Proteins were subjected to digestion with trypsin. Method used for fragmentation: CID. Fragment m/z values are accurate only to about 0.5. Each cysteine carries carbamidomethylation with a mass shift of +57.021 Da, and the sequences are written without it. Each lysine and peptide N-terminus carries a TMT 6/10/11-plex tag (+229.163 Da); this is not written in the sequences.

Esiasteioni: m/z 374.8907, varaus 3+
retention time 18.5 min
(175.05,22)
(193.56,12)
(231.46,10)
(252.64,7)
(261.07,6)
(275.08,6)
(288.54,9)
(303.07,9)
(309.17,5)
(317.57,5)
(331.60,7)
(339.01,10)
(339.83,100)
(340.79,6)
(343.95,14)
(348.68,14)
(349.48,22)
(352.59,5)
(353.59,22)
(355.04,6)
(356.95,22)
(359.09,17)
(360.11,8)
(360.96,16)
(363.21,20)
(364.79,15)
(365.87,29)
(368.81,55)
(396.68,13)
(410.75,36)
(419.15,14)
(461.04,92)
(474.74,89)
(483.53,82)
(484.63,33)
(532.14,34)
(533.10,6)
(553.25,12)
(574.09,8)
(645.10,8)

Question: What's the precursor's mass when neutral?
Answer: Computed: 1121.650 Da. Method: (m/z − 1.00728) × 3.

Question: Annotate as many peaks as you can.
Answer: y1 (175.05); y2 (303.07); y4 (461.04); y4++ (231.46); b1++ (193.56); b2++ (275.08); b5++ (410.75); b6++ (474.74)

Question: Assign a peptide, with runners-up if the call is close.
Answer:
- RYLSAQR (confidence 95%)

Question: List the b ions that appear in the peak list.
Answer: b1, b2, b5 and b6.

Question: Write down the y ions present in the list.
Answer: y1, y2 and y4.